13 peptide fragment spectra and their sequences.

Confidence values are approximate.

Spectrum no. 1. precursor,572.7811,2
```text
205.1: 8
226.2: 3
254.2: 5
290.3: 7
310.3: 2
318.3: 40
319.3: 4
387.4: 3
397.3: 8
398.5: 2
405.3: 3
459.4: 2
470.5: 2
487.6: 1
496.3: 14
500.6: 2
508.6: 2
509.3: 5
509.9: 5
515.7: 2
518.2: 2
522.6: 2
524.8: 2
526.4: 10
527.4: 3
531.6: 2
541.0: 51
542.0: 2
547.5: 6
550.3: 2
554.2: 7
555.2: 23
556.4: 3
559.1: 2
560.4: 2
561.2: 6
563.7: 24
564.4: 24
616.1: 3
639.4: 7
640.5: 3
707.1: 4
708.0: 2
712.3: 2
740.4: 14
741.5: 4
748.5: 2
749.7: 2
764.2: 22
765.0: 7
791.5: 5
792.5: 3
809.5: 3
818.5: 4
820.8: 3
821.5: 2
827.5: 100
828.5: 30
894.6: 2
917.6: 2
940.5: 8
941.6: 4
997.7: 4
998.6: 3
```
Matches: {"M[Oxidation]GISTLESYK": "high, 99%"}
Ion assignments: 827.5 is y7+, 318.3 is b3+, 828.5 is y7+ 13C, 563.7 is parent-H2O++, 740.4 is y6+, 526.4 is y4+, 397.3 is y3+, 205.1 is b2+, 940.5 is y8+, 639.4 is y5+, 290.3 is a3+, 509.3 is y4-NH3+, 741.5 is y6+ 13C, 941.6 is y8+ 13C, 997.7 is y9+, 387.4 is b4-H2O+, 809.5 is y7-H2O+, 640.5 is y5+ 13C, 405.3 is b4+, 527.4 is y4+ 13C, 998.6 is b9+, 748.5 is b7+, 310.3 is y2+, 398.5 is y3+ 13C

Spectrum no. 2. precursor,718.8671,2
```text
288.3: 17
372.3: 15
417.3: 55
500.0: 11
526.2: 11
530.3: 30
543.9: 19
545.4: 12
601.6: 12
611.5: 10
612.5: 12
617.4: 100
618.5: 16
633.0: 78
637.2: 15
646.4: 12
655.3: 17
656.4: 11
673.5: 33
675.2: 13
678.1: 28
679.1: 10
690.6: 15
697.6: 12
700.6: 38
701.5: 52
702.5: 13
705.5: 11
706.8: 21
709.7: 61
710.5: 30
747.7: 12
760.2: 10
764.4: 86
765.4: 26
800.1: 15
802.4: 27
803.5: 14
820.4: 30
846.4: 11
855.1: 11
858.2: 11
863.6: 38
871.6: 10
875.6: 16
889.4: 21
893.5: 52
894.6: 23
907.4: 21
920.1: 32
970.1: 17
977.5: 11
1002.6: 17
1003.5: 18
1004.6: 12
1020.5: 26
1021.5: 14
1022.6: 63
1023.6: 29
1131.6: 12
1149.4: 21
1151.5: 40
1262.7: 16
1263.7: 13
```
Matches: {"ATLEEEFSLELR": "high, 99%"}
Ion assignments: 617.4 is y5+, 764.4 is y6+, 633.0 is y10++, 1022.6 is y8+, 709.7 is parent-H2O++, 417.3 is y3+, 893.5 is y7+, 1151.5 is y9+, 530.3 is y4+, 820.4 is b7+, 1023.6 is y8+ 13C, 802.4 is b7-H2O+, 1020.5 is b9+, 765.4 is y6+ 13C, 894.6 is y7+ 13C, 1149.4 is b10+, 907.4 is b8+, 889.4 is b8-H2O+, 655.3 is b6-H2O+, 288.3 is y2+, 1002.6 is b9-H2O+, 618.5 is y5+ 13C, 1262.7 is b11+, 1021.5 is b9+ 13C, 803.5 is b7-H2O+ 13C, 1263.7 is b11+ 13C, 1131.6 is b10-H2O+, 526.2 is b5-H2O+

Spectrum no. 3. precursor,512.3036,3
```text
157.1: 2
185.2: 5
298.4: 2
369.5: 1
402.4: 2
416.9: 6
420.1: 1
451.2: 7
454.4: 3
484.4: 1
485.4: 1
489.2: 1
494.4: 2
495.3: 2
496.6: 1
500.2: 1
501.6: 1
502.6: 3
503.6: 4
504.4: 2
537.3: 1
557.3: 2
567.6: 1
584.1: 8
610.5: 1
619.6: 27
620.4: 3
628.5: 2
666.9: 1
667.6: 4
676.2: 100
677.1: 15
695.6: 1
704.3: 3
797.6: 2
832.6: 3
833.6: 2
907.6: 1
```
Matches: {"ALIATHGNELLALAK": "fairly high, 90%"}
Ion assignments: 676.2 is y13++, 619.6 is y12++, 584.1 is y11++, 451.2 is y13+++, 185.2 is b2+, 454.4 is b9++, 157.1 is a2+, 298.4 is b3+, 628.5 is y6+, 907.6 is b9+

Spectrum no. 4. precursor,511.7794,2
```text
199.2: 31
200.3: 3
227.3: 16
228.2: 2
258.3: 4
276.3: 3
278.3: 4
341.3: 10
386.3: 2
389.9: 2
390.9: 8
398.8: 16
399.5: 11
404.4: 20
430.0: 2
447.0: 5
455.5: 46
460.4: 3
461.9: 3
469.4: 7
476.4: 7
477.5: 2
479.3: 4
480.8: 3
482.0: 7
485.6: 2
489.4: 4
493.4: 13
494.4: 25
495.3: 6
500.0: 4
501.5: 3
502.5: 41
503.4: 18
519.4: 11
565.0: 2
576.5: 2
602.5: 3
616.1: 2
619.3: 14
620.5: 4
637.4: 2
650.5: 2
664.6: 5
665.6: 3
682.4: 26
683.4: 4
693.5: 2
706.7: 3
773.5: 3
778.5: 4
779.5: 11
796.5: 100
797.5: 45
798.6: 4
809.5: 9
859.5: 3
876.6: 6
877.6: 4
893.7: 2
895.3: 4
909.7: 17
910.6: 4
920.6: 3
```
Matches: {"ILNYDKEK": "high, 99%"}
Ion assignments: 796.5 is y6+, 455.5 is y7++, 797.5 is y6+ 13C, 502.5 is parent-H2O++, 199.2 is a2+, 682.4 is y5+, 404.4 is y3+, 909.7 is y7+, 398.8 is y6++, 227.3 is b2+, 619.3 is b5+, 779.5 is y6-NH3+, 519.4 is y4+, 341.3 is b3+, 476.4 is a4+, 876.6 is b7+, 258.3 is y2-H2O+, 778.5 is y6-H2O+, 620.5 is b5+ 13C, 910.6 is y7+ 13C, 683.4 is y5+ 13C, 877.6 is b7+ 13C, 859.5 is b7-NH3+, 276.3 is y2+, 501.5 is y4-H2O+, 386.3 is y3-H2O+

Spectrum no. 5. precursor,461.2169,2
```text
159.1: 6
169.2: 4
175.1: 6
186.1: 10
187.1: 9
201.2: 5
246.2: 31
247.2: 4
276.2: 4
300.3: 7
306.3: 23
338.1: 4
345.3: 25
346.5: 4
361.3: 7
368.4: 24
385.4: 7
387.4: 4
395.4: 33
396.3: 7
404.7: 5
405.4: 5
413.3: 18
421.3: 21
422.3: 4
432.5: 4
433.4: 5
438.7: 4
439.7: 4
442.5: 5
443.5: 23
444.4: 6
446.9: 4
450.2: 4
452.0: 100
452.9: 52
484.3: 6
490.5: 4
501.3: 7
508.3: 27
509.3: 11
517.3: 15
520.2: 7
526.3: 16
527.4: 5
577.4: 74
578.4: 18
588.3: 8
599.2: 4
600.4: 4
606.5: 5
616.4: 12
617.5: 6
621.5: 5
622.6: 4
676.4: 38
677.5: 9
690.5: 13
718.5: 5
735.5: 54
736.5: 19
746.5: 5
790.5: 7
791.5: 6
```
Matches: {"MNVGVDMR": "high, 99%"}
Ion assignments: 452.0 is parent-H2O++, 577.4 is y5+, 676.4 is y6+, 246.2 is b2+, 345.3 is b3+, 306.3 is y2+, 421.3 is y3+, 578.4 is y5+ 13C, 616.4 is b6+, 677.5 is y6+ 13C, 588.3 is a6+, 501.3 is b5+, 790.5 is y7+, 484.3 is b5-NH3+, 617.5 is b6+ 13C, 422.3 is y3+ 13C

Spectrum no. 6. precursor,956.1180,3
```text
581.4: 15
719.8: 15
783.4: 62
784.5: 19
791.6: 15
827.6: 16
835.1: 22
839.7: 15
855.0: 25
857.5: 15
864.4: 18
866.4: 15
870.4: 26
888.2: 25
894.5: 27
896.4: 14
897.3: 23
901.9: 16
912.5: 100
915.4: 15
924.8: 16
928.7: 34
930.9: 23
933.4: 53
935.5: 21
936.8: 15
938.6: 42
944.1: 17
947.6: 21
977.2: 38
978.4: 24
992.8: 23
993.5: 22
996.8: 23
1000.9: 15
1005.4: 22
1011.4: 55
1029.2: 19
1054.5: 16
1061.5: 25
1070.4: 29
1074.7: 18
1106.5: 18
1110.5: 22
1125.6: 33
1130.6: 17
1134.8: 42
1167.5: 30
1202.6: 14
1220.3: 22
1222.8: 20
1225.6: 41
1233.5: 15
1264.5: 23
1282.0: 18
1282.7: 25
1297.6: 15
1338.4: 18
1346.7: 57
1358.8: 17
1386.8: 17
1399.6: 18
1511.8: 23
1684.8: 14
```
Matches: {"EGVITVEEGSGLNNELDVVEGM[Oxidation]QFER": "high, 99%"}
Ion assignments: 912.5 is y7+, 783.4 is y6+, 1346.7 is b25++, 1011.4 is y8+, 933.4 is y16++, 1134.8 is y20++, 1225.6 is y10+, 977.2 is y17++, 928.7 is b18++, 1125.6 is y20-H2O++, 1070.4 is y19++, 894.5 is y7-H2O+, 1005.4 is y18++, 1110.5 is y9+, 784.5 is y6+ 13C, 1282.0 is b24++ or y23-H2O++, 1399.6 is b14+, 581.4 is b6-H2O+, 791.6 is y13++, 857.5 is b8+

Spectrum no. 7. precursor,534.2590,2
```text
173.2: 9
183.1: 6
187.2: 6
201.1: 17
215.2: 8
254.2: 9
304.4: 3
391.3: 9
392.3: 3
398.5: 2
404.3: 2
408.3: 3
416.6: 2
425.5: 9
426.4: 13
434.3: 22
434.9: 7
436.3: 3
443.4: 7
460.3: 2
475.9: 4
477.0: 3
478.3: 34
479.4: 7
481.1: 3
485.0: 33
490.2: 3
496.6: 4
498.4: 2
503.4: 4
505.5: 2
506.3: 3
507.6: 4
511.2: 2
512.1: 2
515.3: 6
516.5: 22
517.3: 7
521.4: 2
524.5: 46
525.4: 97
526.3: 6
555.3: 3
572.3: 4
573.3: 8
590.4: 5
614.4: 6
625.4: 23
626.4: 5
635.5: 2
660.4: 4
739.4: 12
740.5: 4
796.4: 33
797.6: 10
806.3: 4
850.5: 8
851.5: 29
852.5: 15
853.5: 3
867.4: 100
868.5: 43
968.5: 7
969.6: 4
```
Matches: {"VTAGNFSSER": "high, 99%"}
Ion assignments: 867.4 is y8+, 525.4 is parent-H2O++, 868.5 is y8+ 13C, 478.3 is y4+, 485.0 is y9++, 796.4 is y7+, 625.4 is y5+, 434.3 is y8++, 201.1 is b2+, 739.4 is y6+, 797.6 is y7+ 13C, 254.2 is b3-H2O+, 173.2 is a2+, 391.3 is y3+, 850.5 is y8-NH3+, 573.3 is b6-NH3+, 968.5 is y9+, 443.4 is b5+, 479.4 is y4+ 13C, 183.1 is b2-H2O+, 626.4 is y5+ 13C, 590.4 is b6+, 740.5 is y6+ 13C, 969.6 is y9+ 13C, 572.3 is b6-H2O+, 660.4 is b7-NH3+, 392.3 is y3+ 13C, 460.3 is y4-H2O+

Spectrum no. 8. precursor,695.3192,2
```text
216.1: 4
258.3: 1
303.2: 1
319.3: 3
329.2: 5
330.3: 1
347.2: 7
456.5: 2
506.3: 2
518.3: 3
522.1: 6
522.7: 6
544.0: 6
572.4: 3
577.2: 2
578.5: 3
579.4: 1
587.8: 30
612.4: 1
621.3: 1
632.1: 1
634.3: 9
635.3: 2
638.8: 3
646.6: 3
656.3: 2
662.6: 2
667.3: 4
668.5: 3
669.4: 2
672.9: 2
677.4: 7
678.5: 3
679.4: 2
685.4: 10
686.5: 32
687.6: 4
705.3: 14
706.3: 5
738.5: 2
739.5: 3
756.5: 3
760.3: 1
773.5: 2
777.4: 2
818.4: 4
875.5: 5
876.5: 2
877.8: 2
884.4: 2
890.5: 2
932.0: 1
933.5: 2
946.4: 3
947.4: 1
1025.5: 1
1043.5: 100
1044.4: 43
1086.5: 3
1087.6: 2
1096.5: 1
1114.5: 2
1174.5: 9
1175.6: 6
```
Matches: {"NTMPAGIAGADDEK": "high, 99%"}
Ion assignments: 1043.5 is y11+, 1044.4 is y11+ 13C, 686.5 is parent-H2O++, 587.8 is y12++, 705.3 is y7+, 685.4 is b7+, 634.3 is y6+, 1174.5 is y12+, 347.2 is b3+, 1175.6 is y12+ 13C, 706.3 is y7+ 13C, 329.2 is b3-H2O+, 875.5 is y9+, 818.4 is y8+, 216.1 is b2+, 667.3 is b7-H2O+, 1086.5 is a12+, 572.4 is b6+, 319.3 is a3+, 946.4 is y10+, 739.5 is b8-NH3+, 756.5 is b8+, 506.3 is y4+, 738.5 is b8-H2O+, 635.3 is y6+ 13C, 1114.5 is b12+, 577.2 is y5+, 876.5 is y9+ 13C, 947.4 is y10+ 13C

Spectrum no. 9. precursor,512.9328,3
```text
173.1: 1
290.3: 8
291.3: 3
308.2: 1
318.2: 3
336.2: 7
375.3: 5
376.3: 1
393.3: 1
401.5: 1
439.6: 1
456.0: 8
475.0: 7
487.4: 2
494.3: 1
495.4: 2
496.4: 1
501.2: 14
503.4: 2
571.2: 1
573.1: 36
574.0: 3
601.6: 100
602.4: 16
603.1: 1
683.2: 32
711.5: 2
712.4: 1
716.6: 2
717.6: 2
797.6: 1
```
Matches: {"DGYGPVGAYFLHLK": "fairly high, 90%"}
Ion assignments: 601.6 is y11++, 573.1 is y10++, 683.2 is y12++, 456.0 is y12+++, 336.2 is b3+, 375.3 is b4-H2O+, 318.2 is b3-H2O+, 376.3 is b4-H2O+ 13C

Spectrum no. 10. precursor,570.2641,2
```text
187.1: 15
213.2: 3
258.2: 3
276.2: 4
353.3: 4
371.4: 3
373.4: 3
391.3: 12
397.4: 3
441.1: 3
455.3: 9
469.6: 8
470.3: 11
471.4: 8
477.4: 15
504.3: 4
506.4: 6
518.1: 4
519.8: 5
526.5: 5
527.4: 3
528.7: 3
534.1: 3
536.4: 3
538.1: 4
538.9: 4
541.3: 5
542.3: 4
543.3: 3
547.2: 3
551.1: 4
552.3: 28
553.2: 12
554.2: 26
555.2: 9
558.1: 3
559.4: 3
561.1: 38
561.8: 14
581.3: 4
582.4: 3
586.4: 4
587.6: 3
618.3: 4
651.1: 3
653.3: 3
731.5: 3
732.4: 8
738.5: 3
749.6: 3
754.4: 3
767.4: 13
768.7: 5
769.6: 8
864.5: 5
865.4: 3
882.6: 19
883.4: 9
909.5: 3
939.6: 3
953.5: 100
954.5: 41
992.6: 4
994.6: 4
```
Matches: {"SVADNVYDEK": "high, 99%"}
Ion assignments: 953.5 is y8+, 954.5 is y8+ 13C, 561.1 is parent-H2O++, 554.2 is y4+, 882.6 is y7+, 187.1 is b2+, 477.4 is y8++, 767.4 is y6+, 391.3 is y3+, 470.3 is b5-NH3+, 555.2 is y4+ 13C, 883.4 is y7+ 13C, 732.4 is b7-NH3+, 586.4 is b6+, 276.2 is y2+, 731.5 is b7-H2O+, 653.3 is y5+

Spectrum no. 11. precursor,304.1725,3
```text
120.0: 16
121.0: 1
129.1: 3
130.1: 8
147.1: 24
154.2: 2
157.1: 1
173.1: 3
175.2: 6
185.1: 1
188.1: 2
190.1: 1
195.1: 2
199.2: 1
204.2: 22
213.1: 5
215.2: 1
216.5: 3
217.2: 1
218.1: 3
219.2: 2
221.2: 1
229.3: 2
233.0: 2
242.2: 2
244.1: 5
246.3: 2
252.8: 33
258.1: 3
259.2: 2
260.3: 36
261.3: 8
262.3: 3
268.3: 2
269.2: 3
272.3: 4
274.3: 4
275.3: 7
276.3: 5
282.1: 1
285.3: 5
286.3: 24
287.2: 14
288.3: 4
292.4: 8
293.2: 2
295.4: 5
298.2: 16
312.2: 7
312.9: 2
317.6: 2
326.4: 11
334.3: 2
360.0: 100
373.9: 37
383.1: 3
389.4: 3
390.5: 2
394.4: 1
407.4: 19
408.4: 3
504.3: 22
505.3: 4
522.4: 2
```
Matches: {"KYPDFIK": "high, 99%"}
Ion assignments: 373.9 is b6-H2O++, 260.3 is y2+, 252.8 is b4++, 147.1 is y1+, 204.2 is y3++, 504.3 is b4+, 407.4 is y3+, 298.2 is parent-H2O+++, 120.0 is Imm-F, 326.4 is b5++, 274.3 is b2-H2O+, 408.4 is y3+ 13C, 522.4 is y4+

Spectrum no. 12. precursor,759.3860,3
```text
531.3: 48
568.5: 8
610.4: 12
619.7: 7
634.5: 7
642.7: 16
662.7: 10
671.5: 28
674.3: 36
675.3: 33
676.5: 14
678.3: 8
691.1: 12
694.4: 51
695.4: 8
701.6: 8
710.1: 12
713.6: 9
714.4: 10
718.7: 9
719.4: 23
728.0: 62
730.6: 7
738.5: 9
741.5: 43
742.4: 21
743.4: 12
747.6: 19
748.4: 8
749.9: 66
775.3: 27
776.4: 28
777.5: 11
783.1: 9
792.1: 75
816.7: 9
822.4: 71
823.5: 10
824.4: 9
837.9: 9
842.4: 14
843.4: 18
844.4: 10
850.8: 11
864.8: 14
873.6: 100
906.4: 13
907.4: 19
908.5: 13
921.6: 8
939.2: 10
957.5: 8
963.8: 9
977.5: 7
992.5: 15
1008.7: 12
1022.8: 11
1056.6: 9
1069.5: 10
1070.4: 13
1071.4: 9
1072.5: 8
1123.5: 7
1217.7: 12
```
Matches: {"HTNFPITQTLMGLGAYPATDK": "high, 99%"}
Ion assignments: 873.6 is b16++, 792.1 is b15++, 822.4 is y8+, 728.0 is b13++, 694.4 is y6+, 531.3 is y5+, 671.5 is b12++, 992.5 is y10+, 1070.4 is y20++, 823.5 is y8+ 13C, 957.5 is b18++, 695.4 is y6+ 13C, 1123.5 is y11+

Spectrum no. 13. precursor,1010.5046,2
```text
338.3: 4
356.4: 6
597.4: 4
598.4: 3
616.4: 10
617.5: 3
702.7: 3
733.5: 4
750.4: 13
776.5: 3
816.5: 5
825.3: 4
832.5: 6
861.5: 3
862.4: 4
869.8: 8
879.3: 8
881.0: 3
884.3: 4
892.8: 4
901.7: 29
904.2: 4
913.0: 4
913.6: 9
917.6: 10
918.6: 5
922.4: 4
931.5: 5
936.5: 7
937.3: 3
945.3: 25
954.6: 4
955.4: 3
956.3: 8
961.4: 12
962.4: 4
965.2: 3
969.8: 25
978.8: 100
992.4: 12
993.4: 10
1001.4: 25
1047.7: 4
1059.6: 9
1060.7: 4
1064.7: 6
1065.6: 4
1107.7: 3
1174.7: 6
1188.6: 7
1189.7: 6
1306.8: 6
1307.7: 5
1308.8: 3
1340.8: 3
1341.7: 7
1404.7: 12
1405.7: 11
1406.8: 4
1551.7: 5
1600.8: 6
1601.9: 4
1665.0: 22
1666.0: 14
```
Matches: {"M[Oxidation]LTENQIDKVTDFIHSL": "high, 99%"}
Ion assignments: 901.7 is b15++, 945.3 is b16++, 1001.4 is parent-H2O++, 1665.0 is b14+, 1666.0 is b14+ 13C, 1404.7 is b12+, 961.4 is b8+, 1405.7 is b12+ 13C, 616.4 is y5+, 913.6 is y8-H2O+, 1059.6 is y9+, 1188.6 is b10+, 356.4 is y3+, 1174.7 is y10+, 832.5 is y7+, 931.5 is y8+, 1551.7 is b13+, 1060.7 is y9+ 13C, 338.3 is y3-H2O+, 962.4 is b8+ 13C, 733.5 is b6+, 617.5 is y5+ 13C

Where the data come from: Organisms in this study: Bathymodiolus thermophilus and Bathymodiolus azoricus. The sample: material: gill tissue. The protease used was trypsin. Low-resolution MS/MS; allow 0.5 m/z on fragment masses.